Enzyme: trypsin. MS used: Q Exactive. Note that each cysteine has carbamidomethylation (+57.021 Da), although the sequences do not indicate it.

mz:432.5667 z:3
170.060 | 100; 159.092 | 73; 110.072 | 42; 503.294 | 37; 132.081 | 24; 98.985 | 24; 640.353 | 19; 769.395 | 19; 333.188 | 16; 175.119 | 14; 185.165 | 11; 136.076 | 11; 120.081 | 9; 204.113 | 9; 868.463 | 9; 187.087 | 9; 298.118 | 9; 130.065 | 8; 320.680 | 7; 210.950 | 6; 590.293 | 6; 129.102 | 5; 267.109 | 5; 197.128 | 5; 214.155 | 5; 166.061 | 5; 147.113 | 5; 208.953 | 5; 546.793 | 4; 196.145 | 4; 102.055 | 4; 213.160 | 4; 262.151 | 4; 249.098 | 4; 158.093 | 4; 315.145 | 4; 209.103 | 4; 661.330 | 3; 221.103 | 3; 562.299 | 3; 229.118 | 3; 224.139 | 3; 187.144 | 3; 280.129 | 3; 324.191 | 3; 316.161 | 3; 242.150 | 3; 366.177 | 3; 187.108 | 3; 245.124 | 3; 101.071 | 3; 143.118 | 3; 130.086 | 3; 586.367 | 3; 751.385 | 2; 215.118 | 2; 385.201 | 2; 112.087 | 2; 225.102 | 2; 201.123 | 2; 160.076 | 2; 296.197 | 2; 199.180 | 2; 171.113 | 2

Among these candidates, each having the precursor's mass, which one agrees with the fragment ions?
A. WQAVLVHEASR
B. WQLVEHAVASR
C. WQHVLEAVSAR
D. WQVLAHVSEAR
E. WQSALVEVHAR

B fits best.

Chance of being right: 0.99
Peak assignments:
159.092	imm W
110.072	imm H
503.294	y5+
640.353	y6+
769.395	y7+
333.188	y3+
175.119	y1+
185.165	int(LV-CO)
868.463	y8+
298.118	b2-NH3+
320.680	y6++
267.109	int(EH)
214.155	int(QL-CO)
546.793	y10-NH3++
102.055	imm E
213.160	int(LV)
262.151	y2+
249.098	int(EH-H2O)
158.093	y1-NH3+
315.145	b2+
209.103	int(HA)
229.118	int(VE)
316.161	y3-NH3+
242.150	int(QL)
366.177	int(VEH)
245.124	y2-NH3+
101.071	imm Q
143.118	int(AV-CO)
751.385	y7-H2O+
385.201	y7++
112.087	imm R-NH3
201.123	int(VE-CO)
171.113	int(AV)